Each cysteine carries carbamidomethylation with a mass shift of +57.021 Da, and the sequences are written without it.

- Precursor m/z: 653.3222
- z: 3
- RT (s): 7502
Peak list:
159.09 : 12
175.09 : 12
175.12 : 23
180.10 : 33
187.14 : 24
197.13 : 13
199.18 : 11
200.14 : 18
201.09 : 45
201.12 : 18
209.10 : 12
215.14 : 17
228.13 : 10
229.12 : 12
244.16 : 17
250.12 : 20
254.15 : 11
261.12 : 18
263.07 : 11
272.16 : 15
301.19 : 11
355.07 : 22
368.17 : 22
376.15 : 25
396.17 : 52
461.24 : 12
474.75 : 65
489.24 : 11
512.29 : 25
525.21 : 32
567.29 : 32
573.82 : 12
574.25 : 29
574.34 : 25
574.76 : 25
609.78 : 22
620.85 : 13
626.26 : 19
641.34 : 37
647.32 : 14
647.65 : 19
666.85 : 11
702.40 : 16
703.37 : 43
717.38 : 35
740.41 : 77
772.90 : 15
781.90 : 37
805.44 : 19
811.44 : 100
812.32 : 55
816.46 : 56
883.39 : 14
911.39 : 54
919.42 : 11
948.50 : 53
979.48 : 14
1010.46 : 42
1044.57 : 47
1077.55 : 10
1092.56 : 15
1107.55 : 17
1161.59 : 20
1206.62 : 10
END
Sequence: (pyro)-QFHETADVVHAVEHSLR (99%)
Modifications: cyclisation to pyroglutamate on the N-terminus
Theoretical neutral mass: 1956.9442 Da
Share of listed intensity explained: 56%
Cleavages seen: 12 of 16
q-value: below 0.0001
From protein: Malonyl CoA-acyl carrier protein transacylase (fabD, O67041)
Species: Aquifex aeolicus
Residues the ladder does not order: Q1-F2, A6-D7, H14-L16
Fragment assignments: y(1) at 175.12 | y(4) at 512.29 | y(5) at 641.34 | y(6) at 740.41 | y(7) at 811.44 | y(8) at 948.50 | y(8)^2 at 474.75 | y(10)^2 at 573.82 | y(12)^2 at 666.85 | y(13)^2 at 717.38 | y(14)^2 at 781.90 | y(15)^3 at 567.29 | b(3) at 396.17 | b(4) at 525.21 | b(5) at 626.26 | b(7) at 812.32 | b(8) at 911.39 | b(9) at 1010.46 | b(11)^2 at 609.78 | y(14)-H2O^2 at 772.90 | a(3) at 368.17 | a(8) at 883.39 | prec-H2O^3 at 647.32 | prec-NH3^3 at 647.65 | prec^2 at 979.48 | internal SL at 201.12 | internal HA at 209.10 | internal VE at 229.12

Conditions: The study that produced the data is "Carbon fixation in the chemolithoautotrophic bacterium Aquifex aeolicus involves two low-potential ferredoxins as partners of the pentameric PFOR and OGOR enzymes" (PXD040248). Sample from Aquifex aeolicus. Shotgun proteomic profiling of the chemolithoautotrophic hyperthermophile Aquifex aeolicus grown on hydrogen, thiosulfate and CO2, to check which carbon fixation enzymes (reverse TCA cycle, putative Wood-Ljungdahl-like pathway) are produced. These two runs are duplicate total-protein extracts prepared with the S-Trap method; there is no experimental contrast. Recorded for this sample: strain: VF5; material: cells; medium: SME mineral medium with thiosulfate under H2/CO2; time: late exponential phase; extract: total protein extract (5% SDS), S-Trap digestion. Proteolysis: trypsin. MS instrument: Q Exactive | fragmentation: HCD.